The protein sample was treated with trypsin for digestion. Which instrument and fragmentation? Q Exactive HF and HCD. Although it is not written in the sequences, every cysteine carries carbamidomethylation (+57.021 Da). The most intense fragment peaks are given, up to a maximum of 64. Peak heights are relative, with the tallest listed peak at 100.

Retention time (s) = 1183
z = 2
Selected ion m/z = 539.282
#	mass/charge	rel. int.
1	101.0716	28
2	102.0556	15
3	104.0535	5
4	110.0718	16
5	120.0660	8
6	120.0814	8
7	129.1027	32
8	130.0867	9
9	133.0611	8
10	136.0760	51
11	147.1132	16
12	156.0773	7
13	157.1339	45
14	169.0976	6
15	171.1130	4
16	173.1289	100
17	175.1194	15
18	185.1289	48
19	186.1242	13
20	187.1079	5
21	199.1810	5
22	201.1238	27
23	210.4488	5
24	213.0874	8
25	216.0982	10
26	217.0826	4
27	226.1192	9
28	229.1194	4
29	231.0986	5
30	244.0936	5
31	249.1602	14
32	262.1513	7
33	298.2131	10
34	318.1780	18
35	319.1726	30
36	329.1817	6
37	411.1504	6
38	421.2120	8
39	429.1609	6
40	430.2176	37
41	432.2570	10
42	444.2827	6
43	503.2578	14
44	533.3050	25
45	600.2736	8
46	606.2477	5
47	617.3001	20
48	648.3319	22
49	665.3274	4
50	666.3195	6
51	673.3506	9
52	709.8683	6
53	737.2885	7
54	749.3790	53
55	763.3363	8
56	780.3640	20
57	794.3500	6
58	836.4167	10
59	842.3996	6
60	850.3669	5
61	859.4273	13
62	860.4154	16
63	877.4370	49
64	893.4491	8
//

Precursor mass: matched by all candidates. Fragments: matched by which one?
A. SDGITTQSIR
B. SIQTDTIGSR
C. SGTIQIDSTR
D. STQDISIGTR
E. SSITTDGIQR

Choice B, SIQTDTIGSR. Count the b and y ions that match: 1 for A, 10 for B, 1 for C, 2 for D and 1 for E.

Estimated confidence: almost certain, 99%
Matched peaks: a2 at 173.1289, y7 at 749.3790, y8 at 877.4370, y8-H2O++ at 430.2176, y3 at 319.1726, immonium Q at 101.0716, b2 at 201.1238, y5 at 533.3050, y6 at 648.3319, y8-NH3 at 860.4154, y1 at 175.1194, y8-H2O at 859.4273, y4 at 432.2570, y2 at 262.1513, b3 at 329.1817, int(TD) at 217.0826, int(IG) at 171.1130